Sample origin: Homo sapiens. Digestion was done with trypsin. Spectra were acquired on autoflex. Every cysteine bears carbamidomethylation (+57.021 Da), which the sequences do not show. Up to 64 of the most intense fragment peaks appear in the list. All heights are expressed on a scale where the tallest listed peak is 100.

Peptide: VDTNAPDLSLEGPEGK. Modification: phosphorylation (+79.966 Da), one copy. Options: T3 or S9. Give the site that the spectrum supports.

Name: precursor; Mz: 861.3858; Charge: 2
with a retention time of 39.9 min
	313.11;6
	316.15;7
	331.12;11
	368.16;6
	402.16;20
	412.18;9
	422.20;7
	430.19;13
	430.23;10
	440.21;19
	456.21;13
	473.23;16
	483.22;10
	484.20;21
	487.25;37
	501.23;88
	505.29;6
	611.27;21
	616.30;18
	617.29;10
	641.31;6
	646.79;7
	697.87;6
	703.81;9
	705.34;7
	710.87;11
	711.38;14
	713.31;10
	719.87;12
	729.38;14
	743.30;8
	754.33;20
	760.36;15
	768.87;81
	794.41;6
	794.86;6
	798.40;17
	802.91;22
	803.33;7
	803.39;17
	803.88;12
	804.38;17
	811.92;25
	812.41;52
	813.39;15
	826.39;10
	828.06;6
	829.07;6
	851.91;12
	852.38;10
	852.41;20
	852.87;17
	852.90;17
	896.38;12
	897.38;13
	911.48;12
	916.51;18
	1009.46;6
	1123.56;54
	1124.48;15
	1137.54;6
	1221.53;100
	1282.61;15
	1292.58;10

S9 fits b5 at 501.23, y11++ at 611.27 and y11 at 1221.53; the alternative, T3, fails to. Assigned site S9: VDTNAPDLS[Phospho]LEGPEGK.

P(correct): 99%
Ion assignments: internal DTN-H2O 313.11 | b3 316.15 | internal DTN 331.12 | internal DTNA 402.16 | b4-H2O 412.18 | b4 430.19 | y4 430.23 | a5 473.23 | b5-H2O 483.22 | b5-NH3 484.20 | y5 487.25 | b5 501.23 | y11++ 611.27 | y6 616.30 | y12++ 646.79 | y13++ 703.81 | b7 713.31 | y7 729.38 | y14++ 754.33 | y8-H3PO4 798.40 | y15-NH3++ 803.33 | b8 826.39 | parent-H2O++ 852.38 | parent-NH3++ 852.87 | y8 896.38 | y8 isotope 897.38 | y9-H3PO4 911.48 | y9 1009.46 | y11-H3PO4 1123.56 | y10 1124.48 | b11-H3PO4 1137.54 | y11 1221.53 | y12 1292.58